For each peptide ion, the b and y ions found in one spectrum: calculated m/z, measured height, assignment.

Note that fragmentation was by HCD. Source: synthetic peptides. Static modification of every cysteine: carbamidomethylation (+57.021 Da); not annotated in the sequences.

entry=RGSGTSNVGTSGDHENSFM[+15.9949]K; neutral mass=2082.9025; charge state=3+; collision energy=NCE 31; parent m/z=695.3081
m/z 147.113: 27 (y(1))
m/z 294.148: 19 (y(2))
m/z 321.649: 10 (y(5)^2)
m/z 330.657: 8 (b(7)^2)
m/z 380.191: 9 (b(8)^2)
m/z 408.702: 12 (b(9)^2)
m/z 441.217: 7 (y(3))
m/z 454.700: 30 (y(7)^2)
m/z 459.225: 14 (b(10)^2)
m/z 459.231: 14 (b(5))
m/z 528.249: 8 (y(4))
m/z 540.724: 16 (y(9)^2)
m/z 546.263: 9 (b(6))
m/z 584.240: 19 (y(10)^2)
m/z 634.764: 16 (y(11)^2)
m/z 642.292: 12 (y(5))
m/z 657.295: 22 (b(14)^2)
m/z 660.306: 100 (b(7))
m/z 663.275: 18 (y(12)^2)
m/z 712.809: 11 (y(13)^2)
m/z 721.816: 27 (b(15)^2)
m/z 759.374: 29 (b(8))
m/z 771.334: 13 (y(6))
m/z 778.838: 27 (b(16)^2)
m/z 813.347: 27 (y(15)^2)
m/z 816.396: 34 (b(9))
m/z 822.354: 51 (b(17)^2)
m/z 895.888: 34 (b(18)^2)
m/z 908.393: 18 (y(7))
m/z 917.444: 12 (b(10))
m/z 969.406: 34 (b(19)^2)
m/z 1080.442: 13 (y(9))
m/z 1167.474: 13 (y(10))
m/z 1176.524: 26 (b(13))
m/z 1268.521: 8 (y(11))
m/z 1325.543: 21 (y(12))

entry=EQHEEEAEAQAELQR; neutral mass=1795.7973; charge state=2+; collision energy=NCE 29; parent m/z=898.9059
m/z 175.119: 7 (y(1))
m/z 258.108: 1 (b(2))
m/z 303.178: 6 (y(2))
m/z 395.167: 21 (b(3))
m/z 416.262: 11 (y(3))
m/z 524.210: 16 (b(4))
m/z 545.304: 7 (y(4))
m/z 616.341: 13 (y(5))
m/z 653.253: 10 (b(5))
m/z 744.400: 11 (y(6))
m/z 770.355: 100 (y(13)^2)
m/z 782.295: 10 (b(6))
m/z 815.437: 27 (y(7))
m/z 853.332: 6 (b(7))
m/z 944.480: 22 (y(8))
m/z 982.375: 9 (b(8))
m/z 1015.517: 28 (y(9))
m/z 1053.412: 5 (b(9))
m/z 1144.559: 28 (y(10))
m/z 1181.471: 4 (b(10))
m/z 1252.508: 2 (b(11))
m/z 1273.602: 37 (y(11))
m/z 1381.550: 2 (b(12))
m/z 1402.645: 28 (y(12))
m/z 1539.703: 6 (y(13))

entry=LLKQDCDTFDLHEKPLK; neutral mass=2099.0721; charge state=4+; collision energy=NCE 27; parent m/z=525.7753
m/z 147.113: 6 (y(1))
m/z 227.175: 13 (b(2))
m/z 251.154: 1 (y(6)^3)
m/z 299.682: 2 (b(5)^2)
m/z 357.250: 4 (y(3))
m/z 376.227: 5 (y(6)^2)
m/z 379.697: 2 (b(6)^2)
m/z 409.896: 1 (y(10)^3)
m/z 432.769: 24 (y(7)^2)
m/z 437.210: 5 (b(7)^2)
m/z 483.329: 1 (b(4))
m/z 485.345: 2 (y(4))
m/z 487.734: 3 (b(8)^2)
m/z 490.282: 3 (y(8)^2)
m/z 501.582: 2 (y(12)^3)
m/z 563.816: 13 (y(9)^2)
m/z 582.610: 2 (y(14)^3)
m/z 598.356: 2 (b(5))
m/z 614.340: 16 (y(10)^2)
m/z 618.782: 4 (b(10)^2)
m/z 625.309: 100 (y(15)^3)
m/z 651.996: 3 (b(16)^3)
m/z 663.003: 79 (y(16)^3)
m/z 671.854: 19 (y(11)^2)
m/z 751.446: 3 (y(6))
m/z 751.869: 6 (y(12)^2)
m/z 809.383: 6 (y(13)^2)
m/z 873.412: 11 (y(14)^2)
m/z 873.413: 11 (b(7))
m/z 920.949: 2 (b(15)^2)
m/z 979.557: 2 (y(8))